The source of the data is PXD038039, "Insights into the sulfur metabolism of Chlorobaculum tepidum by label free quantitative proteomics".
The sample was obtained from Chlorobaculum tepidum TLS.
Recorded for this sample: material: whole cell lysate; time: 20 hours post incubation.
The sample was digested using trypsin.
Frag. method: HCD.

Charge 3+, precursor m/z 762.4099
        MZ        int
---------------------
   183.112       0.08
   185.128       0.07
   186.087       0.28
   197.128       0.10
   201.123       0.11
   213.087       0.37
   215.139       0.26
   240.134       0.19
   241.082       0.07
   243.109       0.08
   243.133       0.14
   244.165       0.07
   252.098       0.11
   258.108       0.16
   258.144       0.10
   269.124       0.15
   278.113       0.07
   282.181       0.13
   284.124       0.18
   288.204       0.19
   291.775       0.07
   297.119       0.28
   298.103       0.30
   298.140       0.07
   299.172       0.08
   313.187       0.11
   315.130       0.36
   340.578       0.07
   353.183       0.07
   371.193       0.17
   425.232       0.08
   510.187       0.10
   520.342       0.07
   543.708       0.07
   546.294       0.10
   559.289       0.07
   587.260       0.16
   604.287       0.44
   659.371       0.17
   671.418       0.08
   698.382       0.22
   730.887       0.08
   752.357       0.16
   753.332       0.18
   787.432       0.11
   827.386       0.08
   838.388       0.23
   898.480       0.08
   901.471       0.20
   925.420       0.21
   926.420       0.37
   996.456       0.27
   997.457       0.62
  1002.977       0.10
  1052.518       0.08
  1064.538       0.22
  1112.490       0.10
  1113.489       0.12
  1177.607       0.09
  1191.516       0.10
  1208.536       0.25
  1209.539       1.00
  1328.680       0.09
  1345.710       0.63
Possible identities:
#1 IEQLAQEKPAIYNQLEEIR - 0.99
Mods: none
Formula: C101H165N27O33
Precursor mass error: +0.7 ppm
Share of listed intensity explained: 24%
Cleavages seen: 10 of 18
Protein match: Pyruvate, phosphate dikinase (ppd, Q8KBV0)
Labelled peaks: a2 = 215.14, b2 = 243.13, internal-PAI = 282.18, y2 = 288.20, internal-QLA = 313.19, b3-18 = 353.18, b3 = 371.19, y4 = 546.29, internal-PAIYN = 559.29, y5 = 659.37, y6 = 787.43, y7 = 901.47, y8 = 1064.54, y9 = 1177.61, y11-17 = 1328.68, y11 = 1345.71